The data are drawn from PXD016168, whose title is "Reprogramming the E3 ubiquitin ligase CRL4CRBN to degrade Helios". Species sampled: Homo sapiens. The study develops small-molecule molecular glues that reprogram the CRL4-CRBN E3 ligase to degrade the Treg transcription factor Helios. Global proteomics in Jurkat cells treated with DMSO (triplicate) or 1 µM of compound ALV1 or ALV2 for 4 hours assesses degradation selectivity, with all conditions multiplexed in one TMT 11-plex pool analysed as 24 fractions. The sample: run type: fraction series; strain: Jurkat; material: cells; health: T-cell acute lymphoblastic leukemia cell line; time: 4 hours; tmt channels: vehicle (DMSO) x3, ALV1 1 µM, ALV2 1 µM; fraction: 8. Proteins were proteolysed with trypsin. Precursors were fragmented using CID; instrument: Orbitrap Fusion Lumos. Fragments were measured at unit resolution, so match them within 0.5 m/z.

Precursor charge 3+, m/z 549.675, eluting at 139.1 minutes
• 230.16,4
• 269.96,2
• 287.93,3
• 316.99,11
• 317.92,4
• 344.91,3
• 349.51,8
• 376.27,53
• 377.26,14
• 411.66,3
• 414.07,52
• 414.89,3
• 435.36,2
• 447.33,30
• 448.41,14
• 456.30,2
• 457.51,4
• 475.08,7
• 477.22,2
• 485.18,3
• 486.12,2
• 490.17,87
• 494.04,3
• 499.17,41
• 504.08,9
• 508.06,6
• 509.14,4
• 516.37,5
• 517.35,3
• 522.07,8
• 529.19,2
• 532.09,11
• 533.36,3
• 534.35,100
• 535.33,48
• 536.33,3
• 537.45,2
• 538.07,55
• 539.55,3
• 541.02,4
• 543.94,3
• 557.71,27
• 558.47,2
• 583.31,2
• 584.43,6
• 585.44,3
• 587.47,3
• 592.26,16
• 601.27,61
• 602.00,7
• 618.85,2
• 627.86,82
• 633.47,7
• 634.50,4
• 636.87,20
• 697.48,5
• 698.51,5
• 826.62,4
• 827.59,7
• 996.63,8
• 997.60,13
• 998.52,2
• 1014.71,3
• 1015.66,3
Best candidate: [TMT6plex]-LLQLESTVSAK[TMT6plex], almost certain
Modifications: a TMT 6/10/11-plex tag on the N-terminus and a TMT 6/10/11-plex tag on K11; Molecular formula: C68[13C]8H133N15[15N]2O22; Explained intensity: 59%; Bonds covered: 9 of 10; From protein: A-kinase anchor protein 9 (AKAP9, Q99996); Residues: 2501-2511; Protein's organism: Homo sapiens; Observed mass: 1646.003 Da; Order taken from the database: L1-L2
Marked peaks:
- 534.35: y3
- 601.27: b9^2
- 376.27: y1
- 414.07: b5^2
- 535.33: y3 iso1
- 499.17: b7-H2O^2
- 447.33: y2
- 557.71: b8^2
- 636.87: b10^2
- 592.26: b9-H2O^2 or b9-NH3^2
- 377.26: y1 iso1
- 997.60: b7-NH3
- 532.09: y8^2
- 996.63: b7-H2O
- 633.47: y4
- 584.43: b3
- 508.06: b7^2
- 516.37: y3-H2O
- 697.48: b4
- 457.51: b6^2
- 826.62: b5
- 1014.71: b7
- 585.44: b3 iso1
- 998.52: b7-NH3 iso1
- 456.30: b2